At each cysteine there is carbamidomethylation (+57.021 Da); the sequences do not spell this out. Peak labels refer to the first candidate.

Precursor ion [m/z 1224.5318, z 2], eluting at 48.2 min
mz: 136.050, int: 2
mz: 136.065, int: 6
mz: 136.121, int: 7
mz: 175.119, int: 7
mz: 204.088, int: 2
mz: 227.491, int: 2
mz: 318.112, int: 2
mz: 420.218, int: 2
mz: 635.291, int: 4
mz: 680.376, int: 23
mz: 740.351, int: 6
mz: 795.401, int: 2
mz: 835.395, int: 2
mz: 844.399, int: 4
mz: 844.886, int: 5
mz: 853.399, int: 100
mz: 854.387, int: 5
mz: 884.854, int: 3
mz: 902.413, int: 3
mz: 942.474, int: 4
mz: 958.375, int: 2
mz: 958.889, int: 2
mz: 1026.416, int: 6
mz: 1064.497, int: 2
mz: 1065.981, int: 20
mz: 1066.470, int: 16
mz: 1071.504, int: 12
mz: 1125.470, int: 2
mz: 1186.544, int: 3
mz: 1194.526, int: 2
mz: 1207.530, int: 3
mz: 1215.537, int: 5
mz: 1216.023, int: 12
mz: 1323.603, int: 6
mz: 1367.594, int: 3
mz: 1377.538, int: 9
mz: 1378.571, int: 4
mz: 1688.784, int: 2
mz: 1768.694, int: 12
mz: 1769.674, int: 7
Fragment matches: 175.12 y1 +R | 420.22 y4 +SGT | 680.38 y6 +FI | 795.40 y7 +D | 942.47 y8 +F | 1071.50 y9 +E | 1186.54 y10 +D | 1323.60 y11 +H | 740.35 y12^2 +R | 853.40 y14^2 +PE | 1065.98 y17^2 +FYD | 318.11 b3 +AMD | 1125.47 b9 | 1377.54 b11 +HD | 1768.69 b14 +EFD | 884.85 b14^2 | 958.38 b15^2 +F | 1688.78 y14-NH3 | 844.40 y14-H2O^2 | 844.89 y14-NH3^2 | 902.41 y15-NH3^2 | 1215.54 prec-H2O^2 | 1216.02 prec-NH3^2 | 635.29 internal PERHD
Top hit: AMDFYDPERHDEFDFISGTR
Probability correct: 0.99
Precursor mass error: +0.1 ppm
Explained intensity: 78%
Bond coverage: 12 of 19
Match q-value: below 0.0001
Species: Bos taurus
Measured neutral mass: 2447.049 Da
Order taken from the database: A1-D3, F4-D6, P7-E8, S17-T19

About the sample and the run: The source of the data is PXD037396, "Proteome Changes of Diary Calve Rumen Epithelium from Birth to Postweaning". The sample was sourced from Bos taurus. Experimental condition: strain: Holstein; material: rumen epithelium. The enzyme used for digestion was trypsin. Instrument: Q Exactive HF; fragmentation: HCD.